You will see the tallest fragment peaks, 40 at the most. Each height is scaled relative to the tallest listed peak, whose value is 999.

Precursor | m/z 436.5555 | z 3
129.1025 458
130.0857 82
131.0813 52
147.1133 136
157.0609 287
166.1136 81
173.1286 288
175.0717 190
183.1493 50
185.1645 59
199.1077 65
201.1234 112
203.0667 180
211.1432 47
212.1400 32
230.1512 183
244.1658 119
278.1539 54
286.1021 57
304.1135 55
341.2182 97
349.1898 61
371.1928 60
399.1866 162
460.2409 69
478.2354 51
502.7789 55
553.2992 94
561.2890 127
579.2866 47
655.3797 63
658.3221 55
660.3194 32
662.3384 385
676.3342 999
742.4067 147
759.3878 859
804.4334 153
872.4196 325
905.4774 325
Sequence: SDTVTKPTEAMK [99%]
Modifications: none | Molecular formula: C54H94N14O21S | Monoisotopic mass: 1306.6439 Da | Error: +0.6 ppm | Matched intensity: 48% | Cleavages seen: 10 of 11 | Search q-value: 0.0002 | Precursor neutral mass: 1306.645 Da
Matched peaks: 676.3342 is y6; 129.1025 is y1-H2O; 905.4774 is y8; 175.0717 is a2; 203.0667 is b2; 399.1866 is int PTEA; 804.4334 is y7; 147.1133 is y1; 553.2992 is y10(2+); 130.0857 is y1-NH3; 349.1898 is y3; 286.1021 is b3-H2O; 658.3221 is y6-H2O; 304.1135 is b3; 502.7789 is y9(2+); 278.1539 is y2; 478.2354 is y4; 579.2866 is y5

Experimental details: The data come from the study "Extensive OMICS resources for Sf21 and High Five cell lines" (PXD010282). The study's record names Spodoptera frugiperda and Trichoplusia ni. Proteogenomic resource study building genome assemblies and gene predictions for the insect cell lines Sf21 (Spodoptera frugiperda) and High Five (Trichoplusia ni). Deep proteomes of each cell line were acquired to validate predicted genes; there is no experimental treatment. Recorded for this sample: strain: High Five; material: cells; extract: tryptic peptides, high pH reversed-phase prefractionated; method: MaxQuant Andromeda peak list, HCD FTMS. The protease used was trypsin. Processing: isotope clusters collapsed and converted to charge 1; other peaks left as measured.